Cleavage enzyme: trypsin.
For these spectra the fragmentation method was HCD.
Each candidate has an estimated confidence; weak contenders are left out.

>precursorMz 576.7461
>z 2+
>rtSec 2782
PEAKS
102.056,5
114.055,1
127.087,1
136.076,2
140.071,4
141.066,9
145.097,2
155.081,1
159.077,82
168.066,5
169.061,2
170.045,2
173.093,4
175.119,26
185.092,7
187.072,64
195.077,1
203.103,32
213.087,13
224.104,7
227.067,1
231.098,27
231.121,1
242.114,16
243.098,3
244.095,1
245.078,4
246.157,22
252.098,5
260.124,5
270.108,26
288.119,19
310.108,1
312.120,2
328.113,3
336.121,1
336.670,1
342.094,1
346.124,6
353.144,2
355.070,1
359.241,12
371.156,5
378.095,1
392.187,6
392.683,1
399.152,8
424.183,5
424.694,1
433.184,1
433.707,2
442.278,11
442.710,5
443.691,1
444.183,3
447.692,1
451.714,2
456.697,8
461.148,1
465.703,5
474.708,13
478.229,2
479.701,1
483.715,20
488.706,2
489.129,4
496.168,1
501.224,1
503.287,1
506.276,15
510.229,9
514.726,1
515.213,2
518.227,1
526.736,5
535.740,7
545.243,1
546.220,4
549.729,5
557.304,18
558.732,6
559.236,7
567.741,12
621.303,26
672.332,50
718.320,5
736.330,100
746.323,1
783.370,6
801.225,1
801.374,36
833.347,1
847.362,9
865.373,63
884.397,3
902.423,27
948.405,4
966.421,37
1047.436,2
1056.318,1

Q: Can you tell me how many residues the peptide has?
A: Residues: 10.

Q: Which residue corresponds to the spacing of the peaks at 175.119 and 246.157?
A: A difference of 71.038 is observed; it matches alanine (A), residue mass 71.037.

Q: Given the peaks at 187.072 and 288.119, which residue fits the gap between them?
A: Difference 101.047, in line with threonine (T) (residue mass 101.048).

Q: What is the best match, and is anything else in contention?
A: DATEDDM(+15.99)LAR
Match probability: 0.99

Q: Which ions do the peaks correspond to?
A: Imm-E = 102.056, int(AT-CO) = 145.097, int(AT-H2O) = 155.081, a2 = 159.077, b2-H2O = 169.061, int(AT) = 173.093, y1 = 175.119, b2 = 187.072, int(TE-CO) = 203.103, int(TE-H2O) = 213.087, int(ED-H2O) = 227.067, int(TE) = 231.098, int(ED) = 245.078, y2 = 246.157, a3 = 260.124, b3-H2O = 270.108, b3 = 288.119, int(TED-H2O) = 328.113, int(TED) = 346.124, y3 = 359.241, int(DDM(+15.99)) = 378.095, b4-H2O = 399.152, y7-H2O 2+ = 424.183, y4-CH4SO = 442.278, y8-CH4SO 2+ = 451.714, y8-H2O 2+ = 474.708, y8 2+ = 483.715, y4 = 506.276, y9-H2O 2+ = 510.229, y5-CH4SO = 557.304, precursor-H2O 2+ = 567.741, y5 = 621.303, y6-CH4SO = 672.332, y6-H2O = 718.320, y6 = 736.330, y7-CH4SO = 801.374, y7-H2O = 847.362, y7 = 865.373, y8-CH4SO = 902.423, y8-H2O = 948.405, y8 = 966.421

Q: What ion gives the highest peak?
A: m/z 736.330 is y6: the last 6 residues (DDMLAR), charge 1+.

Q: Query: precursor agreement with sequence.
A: Calculated m/z: 576.7455; error: +1.0 ppm.